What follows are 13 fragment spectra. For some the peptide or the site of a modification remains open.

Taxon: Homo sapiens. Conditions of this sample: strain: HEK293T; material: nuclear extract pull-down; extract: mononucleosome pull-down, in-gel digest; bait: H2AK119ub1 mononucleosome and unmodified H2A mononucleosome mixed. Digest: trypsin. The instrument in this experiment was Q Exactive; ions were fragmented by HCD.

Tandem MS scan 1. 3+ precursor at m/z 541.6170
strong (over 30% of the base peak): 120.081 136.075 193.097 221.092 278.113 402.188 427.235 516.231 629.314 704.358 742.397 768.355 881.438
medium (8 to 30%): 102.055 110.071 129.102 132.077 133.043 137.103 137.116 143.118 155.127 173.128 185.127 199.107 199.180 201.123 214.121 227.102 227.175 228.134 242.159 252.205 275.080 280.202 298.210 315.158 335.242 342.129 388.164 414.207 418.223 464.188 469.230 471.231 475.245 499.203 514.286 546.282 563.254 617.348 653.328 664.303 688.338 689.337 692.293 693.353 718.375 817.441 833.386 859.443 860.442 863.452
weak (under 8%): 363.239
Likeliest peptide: R(+10.01)IM(+15.99)PEDIIINC(+57.02)SK(+8.01)
P(correct): 99%
Explained intensity: 47%; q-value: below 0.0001; Precursor neutral mass: 1621.829 Da
Explained peaks: 102.055 is immonium E | 133.043 is immonium C(cam) | 137.116 is y1-H2O | 155.127 is y1 | 214.121 is b3++ | 242.159 is y2 | 252.205 is a2 | 280.202 is b2 | 315.158 is y5++ | 342.129 is internal PED | 363.239 is b3-CH4SO | 388.164 is internal INC(+57.02) | 402.188 is y3 | 427.235 is b3 | 499.203 is y4-NH3 | 516.231 is y4 | 629.314 is y5 | 653.328 is b5 | 704.358 is b6-CH4SO | 742.397 is y6 | 768.355 is b6 | 817.441 is b7-CH4SO | 881.438 is b7

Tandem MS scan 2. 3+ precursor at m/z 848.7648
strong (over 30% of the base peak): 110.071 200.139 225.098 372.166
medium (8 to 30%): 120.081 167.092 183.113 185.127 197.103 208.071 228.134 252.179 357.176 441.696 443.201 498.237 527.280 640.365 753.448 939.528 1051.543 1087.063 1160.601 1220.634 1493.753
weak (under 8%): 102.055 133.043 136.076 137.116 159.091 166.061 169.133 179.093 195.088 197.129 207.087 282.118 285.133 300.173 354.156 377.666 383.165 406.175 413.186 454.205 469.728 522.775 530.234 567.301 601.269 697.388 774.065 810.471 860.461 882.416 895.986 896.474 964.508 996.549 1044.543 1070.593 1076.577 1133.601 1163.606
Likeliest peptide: unknown
Precursor neutral mass: 2543.273 Da

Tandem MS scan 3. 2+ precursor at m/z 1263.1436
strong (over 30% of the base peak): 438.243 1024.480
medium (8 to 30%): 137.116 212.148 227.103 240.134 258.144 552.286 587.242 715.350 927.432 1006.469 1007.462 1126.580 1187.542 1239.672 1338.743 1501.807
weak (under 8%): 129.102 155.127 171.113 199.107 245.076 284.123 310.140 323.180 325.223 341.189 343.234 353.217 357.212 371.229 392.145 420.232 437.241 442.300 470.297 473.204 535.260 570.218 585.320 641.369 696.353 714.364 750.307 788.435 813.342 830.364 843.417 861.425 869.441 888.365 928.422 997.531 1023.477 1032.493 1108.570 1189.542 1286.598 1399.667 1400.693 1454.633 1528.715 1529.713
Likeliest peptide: LGSLVDEFK(+8.01)ELVYPPDYNPEGK(+8.01)
P(correct): 99%
Explained intensity: 88%; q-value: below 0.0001; Precursor neutral mass: 2524.273 Da
Explained peaks: 137.116 is y1-H2O | 155.127 is y1 | 171.113 is b2 | 199.107 is internal PE-CO | 212.148 is y2 | 227.103 is internal PE | 240.134 is b3-H2O | 245.076 is internal DE | 258.144 is b3 | 284.123 is internal PEG | 310.140 is internal PPD | 323.180 is y3-H2O | 341.189 is y3 | 343.234 is a4 | 353.217 is b4-H2O | 357.212 is internal GSLV | 371.229 is b4 | 392.145 is internal DEF | 420.232 is y4-H2O | 438.243 is y4 | 442.300 is a5 | 470.297 is b5 | 473.204 is internal YPPD | 535.260 is y5-NH3 | 552.286 is y5 | 585.320 is b6 | 587.242 is internal PPDYN | 696.353 is b7-H2O | 714.364 is b7 | 715.350 is y6 | 813.342 is y7-NH3 | 830.364 is y7 | 843.417 is b8-H2O | 861.425 is b8 | 927.432 is y8 | 997.531 is b9 | 1006.469 is y9-H2O | 1007.462 is y9-NH3 | 1024.480 is y9 | 1108.570 is b10-H2O | 1126.580 is b10 | 1187.542 is y10 | 1239.672 is b11 | 1286.598 is y11 | 1338.743 is b12 | 1501.807 is b13 | 1528.715 is y13 | 1529.713 is y13 iso1

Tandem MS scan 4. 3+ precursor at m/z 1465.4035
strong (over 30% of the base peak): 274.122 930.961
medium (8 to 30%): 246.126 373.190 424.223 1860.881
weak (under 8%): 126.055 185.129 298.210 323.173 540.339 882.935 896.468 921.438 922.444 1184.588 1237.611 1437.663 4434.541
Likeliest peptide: C(+57.02)LVIDDQLNILPISSHVATMEALPPQTPDESLGPSDLELR(+10.01)
P(correct): 60%
Precursor neutral mass: 4393.189 Da
Explained peaks: 185.129 is y1 | 246.126 is a2 | 274.122 is b2 | 298.210 is y2 | 323.173 is internal PPQ | 373.190 is b3 | 540.339 is y4 | 896.468 is y8 | 922.444 is y17-NH3++ | 930.961 is y17++ | 1184.588 is b10

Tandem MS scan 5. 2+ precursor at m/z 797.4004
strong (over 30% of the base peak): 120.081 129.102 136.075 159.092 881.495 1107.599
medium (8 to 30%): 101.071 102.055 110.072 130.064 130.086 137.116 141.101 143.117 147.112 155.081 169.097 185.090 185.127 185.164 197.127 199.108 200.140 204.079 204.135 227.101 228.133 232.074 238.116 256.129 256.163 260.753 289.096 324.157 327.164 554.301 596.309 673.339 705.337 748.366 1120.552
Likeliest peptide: C(+57.02)AGPTPEAELQALAR(+10.01)
P(correct): 85%
Explained intensity: 35%; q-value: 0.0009; Precursor neutral mass: 1592.786 Da
Explained peaks: 101.071 is immonium Q | 102.055 is immonium E | 185.127 is y1 | 204.079 is a2 | 232.074 is b2 | 238.116 is internal GPT-H2O | 256.129 is internal GPT | 256.163 is y2 | 289.096 is b3 | 327.164 is internal AGPT | 554.301 is y10++ | 596.309 is y11-NH3++ | 1107.599 is y10

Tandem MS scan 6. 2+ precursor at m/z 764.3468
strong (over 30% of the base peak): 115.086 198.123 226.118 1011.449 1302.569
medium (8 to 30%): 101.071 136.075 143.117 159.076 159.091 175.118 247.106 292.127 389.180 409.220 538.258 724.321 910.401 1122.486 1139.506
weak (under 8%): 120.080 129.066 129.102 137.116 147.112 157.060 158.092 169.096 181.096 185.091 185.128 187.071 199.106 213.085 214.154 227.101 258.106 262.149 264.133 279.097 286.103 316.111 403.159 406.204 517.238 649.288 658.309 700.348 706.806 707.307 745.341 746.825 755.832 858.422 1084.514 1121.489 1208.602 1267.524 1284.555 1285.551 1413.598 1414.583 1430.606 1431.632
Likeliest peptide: PQYQTWE(+57.02)EFSR
P(correct): 70%
Precursor neutral mass: 1526.679 Da
Explained peaks: 101.071 is immonium Q | 120.080 is immonium F | 136.075 is immonium Y | 158.092 is y1-NH3 | 159.091 is immonium W | 175.118 is y1 | 198.123 is a2 | 226.118 is b2 | 262.149 is y2 | 264.133 is internal QY-CO | 292.127 is internal QY | 316.111 is internal E(+57.02)E | 389.180 is b3 | 409.220 is y3 | 517.238 is b4 | 538.258 is y4 | 706.806 is y10-H2O++ | 707.307 is y10-H2O++ iso1 | 724.321 is y5 | 755.832 is prec-NH3++ | 910.401 is y6 | 1011.449 is y7 | 1121.489 is y8-H2O | 1122.486 is y8-NH3 | 1139.506 is y8 | 1284.555 is y9-H2O | 1285.551 is y9-NH3 | 1302.569 is y9 | 1413.598 is y10-NH3

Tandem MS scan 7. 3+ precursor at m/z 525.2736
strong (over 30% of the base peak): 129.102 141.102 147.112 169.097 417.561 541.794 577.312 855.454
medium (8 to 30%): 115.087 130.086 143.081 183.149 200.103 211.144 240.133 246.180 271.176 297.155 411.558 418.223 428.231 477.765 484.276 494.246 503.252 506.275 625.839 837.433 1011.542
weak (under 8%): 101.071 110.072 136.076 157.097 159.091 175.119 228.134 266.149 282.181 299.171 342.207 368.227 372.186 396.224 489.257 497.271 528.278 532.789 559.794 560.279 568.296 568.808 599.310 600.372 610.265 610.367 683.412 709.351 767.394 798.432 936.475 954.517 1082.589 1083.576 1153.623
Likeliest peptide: no reliable match
Precursor neutral mass: 1572.799 Da

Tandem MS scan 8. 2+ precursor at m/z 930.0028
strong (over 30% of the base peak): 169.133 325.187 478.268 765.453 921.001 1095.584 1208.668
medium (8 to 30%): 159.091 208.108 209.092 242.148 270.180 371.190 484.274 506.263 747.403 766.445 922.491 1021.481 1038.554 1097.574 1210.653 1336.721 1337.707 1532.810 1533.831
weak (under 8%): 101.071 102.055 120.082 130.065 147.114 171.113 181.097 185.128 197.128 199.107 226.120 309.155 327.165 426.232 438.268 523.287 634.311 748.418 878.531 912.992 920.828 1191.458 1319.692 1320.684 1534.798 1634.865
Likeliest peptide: QPTPVQLGC(+57.02)IPAILEGR(+10.01)
P(correct): 90%
Explained intensity: 72%; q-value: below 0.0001; Precursor neutral mass: 1857.991 Da
Explained peaks: 101.071 is a1 | 102.055 is immonium E | 169.133 is internal PV-CO | 171.113 is internal LG | 181.097 is internal PT-H2O | 185.128 is y1 | 197.128 is internal PV | 199.107 is internal PT | 208.108 is b2-H2O | 209.092 is b2-NH3 | 226.120 is b2 | 242.148 is y2 | 309.155 is b3-H2O | 325.187 is internal PVQ | 327.165 is b3 | 371.190 is y3 | 426.232 is internal TPVQ | 438.268 is internal PVQL | 484.274 is y4 | 506.263 is b5-NH3 | 523.287 is b5 | 634.311 is b6-NH3 | 747.403 is b7-NH3 | 748.418 is y7-NH3 | 765.453 is y7 | 878.531 is y8 | 921.001 is prec-H2O++ | 1038.554 is y9 | 1095.584 is y10 | 1208.668 is y11 | 1319.692 is y12-NH3 | 1320.684 is y12-NH3 iso1 | 1336.721 is y12

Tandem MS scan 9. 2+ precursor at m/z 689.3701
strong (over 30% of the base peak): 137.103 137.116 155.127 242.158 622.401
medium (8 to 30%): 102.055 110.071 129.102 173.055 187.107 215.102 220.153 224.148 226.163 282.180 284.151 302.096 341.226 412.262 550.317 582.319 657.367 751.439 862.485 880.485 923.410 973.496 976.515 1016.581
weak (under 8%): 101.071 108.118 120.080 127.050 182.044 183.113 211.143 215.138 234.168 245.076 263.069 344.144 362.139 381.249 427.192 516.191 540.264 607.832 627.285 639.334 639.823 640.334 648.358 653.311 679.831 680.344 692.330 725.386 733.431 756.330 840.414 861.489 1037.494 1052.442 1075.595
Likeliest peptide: VDM(+15.99)K(+8.01)EEPLAVSK(+8.01)
P(correct): 99%
Explained intensity: 67%; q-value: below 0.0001; Precursor neutral mass: 1376.726 Da
Explained peaks: 102.055 is immonium E | 137.116 is y1-H2O | 155.127 is y1 | 187.107 is a2 | 211.143 is internal PL | 215.102 is b2 | 224.148 is y2-H2O | 242.158 is y2 | 263.069 is internal DM(+15.99) | 282.180 is internal PLA | 284.151 is internal M(+15.99)K(+8.01) | 341.226 is y3 | 362.139 is b3 | 381.249 is internal PLAV | 412.262 is y4 | 427.192 is b7++ | 550.317 is y10-CH4SO++ | 582.319 is y10++ | 607.832 is y11-CH4SO++ | 622.401 is y6 | 627.285 is b5 | 639.823 is y11++ | 657.367 is prec-CH4SO++ | 692.330 is b6-CH4SO | 733.431 is y7-H2O | 751.439 is y7 | 756.330 is b6 | 862.485 is y8-H2O | 880.485 is y8 | 1016.581 is y9 | 1037.494 is b9

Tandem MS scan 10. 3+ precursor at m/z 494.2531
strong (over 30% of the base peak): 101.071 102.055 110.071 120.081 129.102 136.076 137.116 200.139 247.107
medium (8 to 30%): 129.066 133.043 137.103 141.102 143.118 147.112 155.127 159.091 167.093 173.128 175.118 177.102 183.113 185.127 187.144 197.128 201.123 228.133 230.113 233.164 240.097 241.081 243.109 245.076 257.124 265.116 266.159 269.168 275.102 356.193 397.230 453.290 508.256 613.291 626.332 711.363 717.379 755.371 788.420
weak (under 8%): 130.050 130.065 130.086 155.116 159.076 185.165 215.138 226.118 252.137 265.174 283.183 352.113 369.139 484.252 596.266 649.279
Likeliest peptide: NLQQELETQNQK(+8.01)
P(correct): 99%
Explained intensity: 32%; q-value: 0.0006; Precursor neutral mass: 1479.737 Da
Explained peaks: 101.071 is immonium Q | 102.055 is immonium E | 137.116 is y1-H2O | 155.127 is y1 | 200.139 is a2 | 228.133 is b2 | 265.174 is y2-H2O | 266.159 is y2-NH3 | 283.183 is y2 | 356.193 is b3 | 397.230 is y3 | 484.252 is b4 | 508.256 is y4-NH3 | 596.266 is b5-NH3 | 613.291 is b5 | 626.332 is y5 | 755.371 is y6

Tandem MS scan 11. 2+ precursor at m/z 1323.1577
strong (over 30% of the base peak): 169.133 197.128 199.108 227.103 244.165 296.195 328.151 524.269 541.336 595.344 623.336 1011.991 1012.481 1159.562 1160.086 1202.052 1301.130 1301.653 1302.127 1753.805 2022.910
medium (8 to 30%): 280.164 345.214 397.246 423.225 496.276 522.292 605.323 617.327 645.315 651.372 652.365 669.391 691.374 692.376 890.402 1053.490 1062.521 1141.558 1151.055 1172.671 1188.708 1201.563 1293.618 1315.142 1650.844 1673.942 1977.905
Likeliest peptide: TPEPVVPTAPEPHPTTSTDQPVTPK, carrying a sodium ion in place of a proton (+21.982 Da) at an undetermined site
P(correct): 40%
Precursor neutral mass: 2644.301 Da
Explained peaks: 199.108 is b2 | 244.165 is y2 | 296.195 is internal PVV | 328.151 is b3 | 345.214 is y3 | 397.246 is internal VVPT | 423.225 is internal PEPV | 496.276 is a5 | 522.292 is internal PEPVV | 524.269 is b5 | 541.336 is y5 | 595.344 is a6 | 605.323 is b6-H2O | 623.336 is b6 | 651.372 is y6-H2O | 652.365 is y6-NH3 | 669.391 is y6 | 1011.991 is y19++ | 1151.055 is b22++ | 1201.563 is b23++ | 1293.618 is y12 | 1753.805 is y16

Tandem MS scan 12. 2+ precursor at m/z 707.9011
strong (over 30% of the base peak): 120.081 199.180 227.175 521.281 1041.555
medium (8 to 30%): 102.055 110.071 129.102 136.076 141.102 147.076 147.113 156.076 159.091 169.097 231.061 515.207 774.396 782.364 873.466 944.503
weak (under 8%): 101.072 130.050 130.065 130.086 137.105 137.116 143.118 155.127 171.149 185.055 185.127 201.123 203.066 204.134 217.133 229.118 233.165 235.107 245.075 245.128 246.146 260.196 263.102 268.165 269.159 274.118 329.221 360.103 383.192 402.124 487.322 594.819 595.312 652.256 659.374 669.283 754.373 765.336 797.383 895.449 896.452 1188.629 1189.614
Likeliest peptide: LLFPAVDD(+57.02)NLLK
P(correct): 70%
Precursor neutral mass: 1413.788 Da
Explained peaks: 120.081 is immonium F | 129.102 is y1-H2O | 130.086 is y1-NH3 | 141.102 is internal PA-CO | 147.113 is y1 | 169.097 is internal PA | 199.180 is a2 | 217.133 is internal FP-CO | 227.175 is b2 | 245.128 is internal FP | 260.196 is y2 | 268.165 is internal PAV | 383.192 is internal PAVD | 402.124 is internal DD(+57.02)N | 487.322 is y4 | 515.207 is internal DD(+57.02)NL | 521.281 is y9++ | 594.819 is y10++ | 659.374 is y5 | 669.283 is internal PAVDD(+57.02)N | 774.396 is y6 | 873.466 is y7 | 944.503 is y8 | 1041.555 is y9 | 1188.629 is y10

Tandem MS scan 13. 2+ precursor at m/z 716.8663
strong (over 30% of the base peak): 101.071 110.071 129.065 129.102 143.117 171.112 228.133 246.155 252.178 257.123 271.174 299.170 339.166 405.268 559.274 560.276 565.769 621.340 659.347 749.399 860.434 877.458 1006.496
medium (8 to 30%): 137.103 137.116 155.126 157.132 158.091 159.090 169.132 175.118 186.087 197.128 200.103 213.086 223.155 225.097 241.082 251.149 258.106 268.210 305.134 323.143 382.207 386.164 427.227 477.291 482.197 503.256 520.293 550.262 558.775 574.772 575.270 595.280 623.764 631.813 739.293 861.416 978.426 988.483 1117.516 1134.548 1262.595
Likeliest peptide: GLGAQEQGATDHIK(+8.01)
P(correct): 99%
Explained intensity: 62%; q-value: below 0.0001; Precursor neutral mass: 1431.718 Da
Explained peaks: 101.071 is immonium Q | 110.071 is immonium H | 129.065 is internal GA | 137.116 is y1-H2O | 143.117 is a2 | 155.126 is y1 | 158.091 is internal QG-CO | 171.112 is b2 | 186.087 is internal QG | 200.103 is internal AQ | 223.155 is internal HI-CO | 228.133 is b3 | 251.149 is internal HI | 257.123 is internal GAQ | 258.106 is internal QE | 268.210 is y2 | 271.174 is a4 | 299.170 is b4 | 386.164 is internal QEQ | 405.268 is y3 | 427.227 is b5 | 520.293 is y4 | 558.775 is y10-H2O++ | 559.274 is y10-NH3++ | 621.340 is y5 | 631.813 is y12++ | 749.399 is y7 | 860.434 is y8-NH3 | 877.458 is y8 | 988.483 is y9-H2O | 1006.496 is y9 | 1134.548 is y10